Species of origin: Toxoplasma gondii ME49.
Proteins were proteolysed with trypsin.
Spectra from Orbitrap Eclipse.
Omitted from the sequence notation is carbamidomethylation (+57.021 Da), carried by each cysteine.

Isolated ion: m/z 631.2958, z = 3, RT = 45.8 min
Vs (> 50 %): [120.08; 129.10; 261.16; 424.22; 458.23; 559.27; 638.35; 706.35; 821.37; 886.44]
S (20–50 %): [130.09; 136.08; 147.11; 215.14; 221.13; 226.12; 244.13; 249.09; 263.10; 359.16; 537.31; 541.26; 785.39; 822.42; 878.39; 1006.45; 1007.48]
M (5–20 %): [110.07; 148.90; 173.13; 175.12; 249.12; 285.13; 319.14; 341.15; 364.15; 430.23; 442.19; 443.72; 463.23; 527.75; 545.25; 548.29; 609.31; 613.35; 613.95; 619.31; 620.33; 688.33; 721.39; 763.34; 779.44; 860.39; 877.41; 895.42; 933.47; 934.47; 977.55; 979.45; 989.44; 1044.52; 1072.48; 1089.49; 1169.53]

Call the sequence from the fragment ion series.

Precursor at m/z 631.2958 and 3+, hence neutral mass 1890.866 Da.

y ions read from the C-terminal end; the starting point is water plus a proton (19.018):
y1 147.11: +128.09 = K
y2 261.16: +114.05 = N
y3 424.22: +163.06 = Y
y4 537.31: +113.09 = L/I
y5 638.35: +101.04 = T
y6 785.39: +147.04 = M(+15.99)
y7 886.44: +101.05 = T
Last y -> MH+ (whole peptide): 1005.43 = an unread stretch

Series: b; read from: N-terminus; start: a proton (1.007):
b2 244.13: +243.12 = a gap (could be D + K, or R + S, in either order)
b3 359.16: +115.03 = D
b4 458.23: +99.07 = V
b5 559.27: +101.04 = T
b6 706.35: +147.08 = F
b7 821.37: +115.02 = D
b8 878.39: +57.02 = G
b9 1006.45: +128.06 = Q

So far the sequence reads {243.12}DVTFDGQTM(+15.99)TLYNK, with masses in place of the unread parts. I and L are not distinguished.

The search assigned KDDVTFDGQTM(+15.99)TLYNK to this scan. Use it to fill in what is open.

KD accounts for the 243.12 gap (calc. 243.122).
Its calculated mass is 1890.867 Da, and the precursor gives 1890.866.

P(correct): 99%
Assigned peaks:
147.11 y1
261.16 y2
424.22 y3
537.31 y4
638.35 y5
785.39 y6
886.44 y7
443.72 y7^2
244.13 b2
359.16 b3
458.23 b4
559.27 b5
706.35 b6
821.37 b7
878.39 b8
1006.45 b9
129.10 y1-H2O
130.09 y1-NH3
721.39 y6-CH4SO
527.75 y9-NH3^2
1169.53 y10-NH3
226.12 b2-H2O
341.15 b3-H2O
541.26 b5-H2O
688.33 b6-H2O
1089.49 b10-H2O
545.25 b10-H2O^2
430.23 a4
215.14 internal TL
221.13 internal TF-CO
249.09 internal TM(+15.99)
249.12 internal TF
263.10 internal FD
364.15 internal TFD
463.23 internal TM(+15.99)TL
120.08 Imm-F
136.08 Imm-Y